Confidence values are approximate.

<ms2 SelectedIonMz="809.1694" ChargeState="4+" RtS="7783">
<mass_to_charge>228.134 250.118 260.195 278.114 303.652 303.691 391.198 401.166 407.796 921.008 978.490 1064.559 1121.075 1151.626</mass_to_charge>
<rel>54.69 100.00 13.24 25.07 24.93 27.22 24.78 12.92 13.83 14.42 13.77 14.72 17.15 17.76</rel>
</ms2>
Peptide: NYLNLFDIDGLDYGLIKDGITFDKTEIK
Posterior probability: 0.60
Measured neutral mass: 3232.648 Da
Peak assignments:
250.118 a2
228.134 internal-LN
278.114 b2
391.198 b3
1151.626 y10
1121.075 y20++
921.008 y16++
260.195 y2
401.166 internal-DIDG

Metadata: The sample was taken from Streptococcus mutans serotype C. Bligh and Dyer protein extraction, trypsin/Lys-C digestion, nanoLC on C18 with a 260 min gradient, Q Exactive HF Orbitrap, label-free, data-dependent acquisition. Recorded for this sample: material: cytoplasmic membrane; medium: Terleckyj defined medium; genotype: wild type. Cleavage enzyme: trypsin. Instrument for these spectra: Q Exactive HF.